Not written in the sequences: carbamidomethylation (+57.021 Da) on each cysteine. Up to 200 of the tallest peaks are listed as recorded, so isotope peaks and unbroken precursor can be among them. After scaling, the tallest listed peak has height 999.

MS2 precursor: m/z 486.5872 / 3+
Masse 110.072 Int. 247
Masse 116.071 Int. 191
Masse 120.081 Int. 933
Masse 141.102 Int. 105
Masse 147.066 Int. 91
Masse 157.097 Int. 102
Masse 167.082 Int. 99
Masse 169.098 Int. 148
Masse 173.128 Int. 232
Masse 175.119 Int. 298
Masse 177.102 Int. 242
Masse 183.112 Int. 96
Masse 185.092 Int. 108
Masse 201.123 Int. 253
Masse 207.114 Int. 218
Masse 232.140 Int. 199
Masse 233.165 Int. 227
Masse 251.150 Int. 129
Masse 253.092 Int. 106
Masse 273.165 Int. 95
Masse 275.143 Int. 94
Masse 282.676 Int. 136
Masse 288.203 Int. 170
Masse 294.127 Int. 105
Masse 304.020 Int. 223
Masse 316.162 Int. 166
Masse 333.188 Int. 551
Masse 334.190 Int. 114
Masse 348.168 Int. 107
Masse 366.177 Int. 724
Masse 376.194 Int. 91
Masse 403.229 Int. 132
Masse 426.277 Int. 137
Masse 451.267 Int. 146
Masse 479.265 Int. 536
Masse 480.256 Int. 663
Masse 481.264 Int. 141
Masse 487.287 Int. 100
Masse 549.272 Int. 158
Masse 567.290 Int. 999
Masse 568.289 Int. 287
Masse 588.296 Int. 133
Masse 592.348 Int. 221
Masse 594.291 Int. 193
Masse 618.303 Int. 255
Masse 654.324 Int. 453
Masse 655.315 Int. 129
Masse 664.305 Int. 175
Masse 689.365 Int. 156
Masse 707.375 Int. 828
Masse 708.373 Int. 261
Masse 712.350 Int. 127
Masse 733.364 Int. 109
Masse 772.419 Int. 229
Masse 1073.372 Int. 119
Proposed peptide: LDHLLDPSSFTGR
Conf.: 99%
Calculated mass: 1456.7310 Da
Error: +6.0 ppm
Organism: Homo sapiens
Peptide ends: one end was not made by the enzyme
Order taken from the database: L1-H3
Annotation: y1 (175.119); y2 (232.140); y3 (333.188); y4 (480.256); y5 (567.290); y6 (654.324); y7²⁺ (376.194); b3 (366.177); b4 (479.265); b5 (592.348); b6 (707.375); y3-NH3 (316.162); y5-H2O (549.272); y5-H2O²⁺ (275.143); y7-H2O (733.364); y12-NH3²⁺ (664.305); b3-H2O (348.168); b6-H2O (689.365); a2 (201.123); a4 (451.267); internal PS-CO (157.097); internal PS-H2O (167.082); internal PS (185.092); internal HL (251.150); internal DH (253.092); imm(H) (110.072); imm(F) (120.081); y3 M+1 (334.190); y4 M+1 (481.264); y5 M+1 (568.289); b6 M+1 (708.373)

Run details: This one is from Homo sapiens. The enzyme used for digestion was trypsin. The mass spectrometer used was Q Exactive, with HCD as the fragmentation method.